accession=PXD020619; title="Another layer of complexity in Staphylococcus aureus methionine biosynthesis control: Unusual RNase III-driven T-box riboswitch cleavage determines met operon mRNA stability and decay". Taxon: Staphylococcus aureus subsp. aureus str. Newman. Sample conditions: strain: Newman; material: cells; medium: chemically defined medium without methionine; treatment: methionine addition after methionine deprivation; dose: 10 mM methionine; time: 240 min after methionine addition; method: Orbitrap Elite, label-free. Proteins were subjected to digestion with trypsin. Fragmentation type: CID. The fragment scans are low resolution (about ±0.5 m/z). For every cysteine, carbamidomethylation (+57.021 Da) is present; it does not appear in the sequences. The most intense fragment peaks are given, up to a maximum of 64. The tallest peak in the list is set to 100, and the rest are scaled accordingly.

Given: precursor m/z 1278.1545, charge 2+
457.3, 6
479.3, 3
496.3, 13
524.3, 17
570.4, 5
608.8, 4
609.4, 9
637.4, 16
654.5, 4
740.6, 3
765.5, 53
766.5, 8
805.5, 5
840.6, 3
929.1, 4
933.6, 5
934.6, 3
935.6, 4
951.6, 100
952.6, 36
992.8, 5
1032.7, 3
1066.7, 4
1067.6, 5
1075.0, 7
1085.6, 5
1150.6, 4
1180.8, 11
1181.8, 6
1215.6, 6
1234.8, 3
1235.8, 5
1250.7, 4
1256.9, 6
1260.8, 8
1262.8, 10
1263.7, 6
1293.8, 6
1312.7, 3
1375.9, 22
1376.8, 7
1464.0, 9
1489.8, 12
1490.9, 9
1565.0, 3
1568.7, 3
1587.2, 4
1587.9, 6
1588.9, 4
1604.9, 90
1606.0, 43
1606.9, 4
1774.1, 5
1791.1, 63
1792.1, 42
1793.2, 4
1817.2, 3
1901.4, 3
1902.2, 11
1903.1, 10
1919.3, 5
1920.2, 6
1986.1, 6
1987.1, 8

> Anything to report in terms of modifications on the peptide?
Yes (cyclisation to pyroglutamate on the N-terminus).

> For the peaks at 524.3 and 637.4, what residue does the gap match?
The spacing of 113.1 matches leucine or isoleucine (L/I), whose residue mass is 113.1.

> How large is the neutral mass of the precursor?
2554.294 Da; that is (m/z − 1.00728) times 2.

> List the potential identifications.
[Gln->pyro-Glu]-QQFHIQPETGLLNDPNGLIFYK 99%

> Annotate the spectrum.
457.3: y3 | 570.4: y4 | 740.6: y6 | 951.6: y8 | 1066.7: y9 | 1180.8: y10 | 1293.8: y11 | 1464.0: y13 | 1565.0: y14 | 1791.1: y16 | 1919.3: y17 | 524.3: b4 | 637.4: b5 | 765.5: b6 | 1262.8: b11 | 1375.9: b12 | 1489.8: b13 | 1604.9: b14 | 1986.1: b18 | 933.6: y8-H2O | 1774.1: y16-NH3 | 1902.2: y17-NH3 | 1587.9: b14-NH3 | 496.3: a4 | 609.4: a5 | 1234.8: a11 | 766.5: b6 isotope | 952.6: y8 isotope | 1181.8: y10 isotope | 1263.7: b11 isotope | 1376.8: b12 isotope | 1490.9: b13 isotope | 1588.9: b14-NH3 isotope | 1606.0: b14 isotope | 1792.1: y16 isotope | 1903.1: y17-NH3 isotope | 1920.2: y17 isotope | 1987.1: b18 isotope